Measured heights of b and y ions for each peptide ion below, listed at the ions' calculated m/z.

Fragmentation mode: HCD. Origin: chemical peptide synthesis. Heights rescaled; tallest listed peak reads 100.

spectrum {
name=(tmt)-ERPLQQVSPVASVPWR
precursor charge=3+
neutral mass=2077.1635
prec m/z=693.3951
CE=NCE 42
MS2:
pic 175.119 / 79 <y1>
pic 229.629 / 1 <y3^2+>
pic 258.161 / 7 <b2^2+>
pic 306.687 / 3 <b3^2+>
pic 359.213 / 13 <b1>
pic 361.198 / 9 <y2>
pic 363.229 / 10 <b4^2+>
pic 427.258 / 37 <b5^2+>
pic 456.259 / 4 <y8^2+>
pic 458.251 / 56 <y3>
pic 491.288 / 100 <b6^2+>
pic 515.314 / 10 <b2>
pic 540.822 / 33 <b7^2+>
pic 557.319 / 11 <y4>
pic 584.338 / 61 <b8^2+>
pic 612.367 / 1 <b3>
pic 632.864 / 12 <b9^2+>
pic 644.352 / 24 <y5>
pic 682.398 / 31 <b10^2+>
pic 715.389 / 49 <y6>
pic 717.917 / 18 <b11^2+>
pic 725.451 / 7 <b4>
pic 761.433 / 10 <b12^2+>
pic 782.436 / 1 <y14^2+>
pic 814.457 / 19 <y7>
pic 853.509 / 13 <b5>
pic 860.486 / 2 <y15^2+>
pic 911.510 / 52 <y8>
pic 952.533 / 3 <b15^2+>
pic 981.568 / 10 <b6>
pic 998.542 / 30 <y9>
pic 1080.636 / 5 <b7>
pic 1097.610 / 10 <y10>
pic 1167.668 / 6 <b8>
pic 1225.669 / 4 <y11>
pic 1353.727 / 1 <y12>
pic 1563.864 / 2 <y14>
}

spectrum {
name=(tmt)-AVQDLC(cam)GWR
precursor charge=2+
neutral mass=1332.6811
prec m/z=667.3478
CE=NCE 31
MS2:
pic 175.119 / 29 <y1>
pic 301.207 / 35 <b1>
pic 361.198 / 4 <y2>
pic 400.276 / 22 <b2>
pic 418.220 / 7 <y3>
pic 528.334 / 12 <b3>
pic 578.250 / 6 <y4>
pic 643.361 / 100 <b4>
pic 691.334 / 91 <y5>
pic 756.445 / 21 <b5>
pic 806.361 / 9 <y6>
pic 916.476 / 17 <b6>
pic 934.420 / 17 <y7>
pic 973.497 / 26 <b7>
pic 1033.488 / 23 <y8>
pic 1159.577 / 9 <b8>
}

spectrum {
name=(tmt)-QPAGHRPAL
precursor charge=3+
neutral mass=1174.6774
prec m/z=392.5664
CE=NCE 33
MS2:
pic 132.102 / 3 <y1>
pic 297.180 / 9 <y5^2+>
pic 300.192 / 5 <y3>
pic 325.690 / 4 <y6^2+>
pic 358.229 / 100 <b1>
pic 409.735 / 3 <y8^2+>
pic 438.754 / 6 <b6^2+>
pic 455.282 / 1 <b2>
pic 456.293 / 11 <y4>
pic 487.280 / 1 <b7^2+>
pic 522.799 / 4 <b8^2+>
pic 526.319 / 4 <b3>
pic 583.340 / 9 <b4>
pic 593.352 / 10 <y5>
pic 650.373 / 38 <y6>
pic 721.410 / 7 <y7>
pic 818.463 / 1 <y8>
}

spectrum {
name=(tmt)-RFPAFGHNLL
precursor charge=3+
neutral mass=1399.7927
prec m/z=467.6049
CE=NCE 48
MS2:
pic 132.102 / 8 <y1>
pic 193.639 / 23 <b1^2+>
pic 245.186 / 3 <y2>
pic 267.173 / 10 <b2^2+>
pic 315.700 / 12 <b3^2+>
pic 351.218 / 38 <b4^2+>
pic 386.211 / 3 <y7^2+>
pic 386.271 / 25 <b1>
pic 424.753 / 49 <b5^2+>
pic 453.263 / 100 <b6^2+>
pic 521.793 / 5 <b7^2+>
pic 533.340 / 6 <b2>
pic 553.309 / 1 <y5>
pic 578.814 / 1 <b8^2+>
pic 630.393 / 4 <b3>
pic 701.430 / 16 <b4>
pic 848.498 / 11 <b5>
pic 905.519 / 29 <b6>
}

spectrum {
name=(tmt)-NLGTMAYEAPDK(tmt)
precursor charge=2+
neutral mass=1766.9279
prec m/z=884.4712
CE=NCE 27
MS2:
pic 344.213 / 31 <b1>
pic 376.276 / 100 <y1>
pic 457.297 / 26 <b2>
pic 514.319 / 14 <b3>
pic 588.355 / 61 <y3>
pic 615.366 / 13 <b4>
pic 659.393 / 33 <y4>
pic 746.407 / 20 <b5>
pic 788.435 / 14 <y5>
pic 817.444 / 24 <b6>
pic 951.498 / 18 <y6>
pic 980.507 / 10 <b7>
pic 1022.536 / 15 <y7>
pic 1109.550 / 20 <b8>
pic 1153.576 / 9 <y8>
pic 1180.587 / 16 <b9>
pic 1311.645 / 8 <y10>
pic 1392.667 / 16 <b11>
pic 1424.729 / 7 <y11>
}